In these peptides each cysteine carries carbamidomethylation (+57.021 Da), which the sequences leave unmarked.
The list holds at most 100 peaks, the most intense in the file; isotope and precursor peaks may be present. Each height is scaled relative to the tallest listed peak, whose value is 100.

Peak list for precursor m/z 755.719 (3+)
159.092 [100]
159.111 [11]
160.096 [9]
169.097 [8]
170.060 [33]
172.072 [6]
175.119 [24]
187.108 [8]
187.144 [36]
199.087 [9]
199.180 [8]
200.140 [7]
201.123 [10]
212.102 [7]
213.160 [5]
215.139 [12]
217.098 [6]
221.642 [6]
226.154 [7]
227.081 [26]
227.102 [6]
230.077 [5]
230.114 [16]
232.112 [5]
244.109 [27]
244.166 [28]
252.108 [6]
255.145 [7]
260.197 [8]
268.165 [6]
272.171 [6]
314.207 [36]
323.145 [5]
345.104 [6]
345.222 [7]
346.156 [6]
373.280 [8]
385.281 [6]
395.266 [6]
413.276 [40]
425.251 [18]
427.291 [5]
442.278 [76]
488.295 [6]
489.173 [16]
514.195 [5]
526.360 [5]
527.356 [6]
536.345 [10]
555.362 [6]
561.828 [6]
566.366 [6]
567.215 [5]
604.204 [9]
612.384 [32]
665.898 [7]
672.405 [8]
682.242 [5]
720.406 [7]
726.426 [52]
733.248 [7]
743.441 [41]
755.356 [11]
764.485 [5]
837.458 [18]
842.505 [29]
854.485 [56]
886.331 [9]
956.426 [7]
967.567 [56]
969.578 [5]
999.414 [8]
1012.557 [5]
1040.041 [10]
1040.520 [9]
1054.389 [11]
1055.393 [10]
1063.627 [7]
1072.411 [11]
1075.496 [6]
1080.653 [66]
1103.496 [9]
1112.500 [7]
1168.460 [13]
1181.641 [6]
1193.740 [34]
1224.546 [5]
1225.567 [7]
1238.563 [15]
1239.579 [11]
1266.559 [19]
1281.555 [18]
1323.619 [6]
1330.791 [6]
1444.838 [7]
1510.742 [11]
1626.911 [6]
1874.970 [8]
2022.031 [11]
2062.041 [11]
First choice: WGFDDEANHLLLQNGLPAVR
Conf.: 0.99
Modifications: none; Matched intensity: 50%; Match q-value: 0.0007; Protein match: T-complex protein 1 subunit epsilon (Cct5, P80316); Taxon: Mus musculus; Observed mass: 2264.135 Da; Residues the ladder does not order: D4-A7, A18-V19
Marked peaks:
- immonium W, 159.09
- immonium W isotope, 160.10
- internal PA, 169.10
- internal NG, 172.07
- y1, 175.12
- y4^2+, 221.64
- b2, 244.11
- internal NH, 252.11
- internal GLP, 268.17
- internal ANH, 323.15
- y3, 345.22
- y4-NH3, 425.25
- y4, 442.28
- y5, 555.36
- y6, 612.38
- y12^2+, 665.90
- y7, 726.43
- y8-NH3, 837.46
- y8, 854.49
- y9, 967.57
- y19^2+, 1040.04
- y10-NH3, 1063.63
- b9, 1072.41
- y10, 1080.65
- b10-NH3, 1168.46
- y11, 1193.74
- b11-NH3, 1281.56
- y12, 1330.79
- y13, 1444.84
- y15-H2O, 1626.91
- y17, 1874.97
- y18, 2022.03
- y19-NH3, 2062.04

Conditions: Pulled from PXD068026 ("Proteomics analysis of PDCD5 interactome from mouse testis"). The sample derives from Mus musculus. The sample: material: testis; genotype: wild type; extract: PDCD5 immunoprecipitate. Enzyme used for proteolysis: trypsin. Instrument | Q Exactive Plus. Where isotope peaks gave a fragment's charge, it was converted to its singly charged m/z.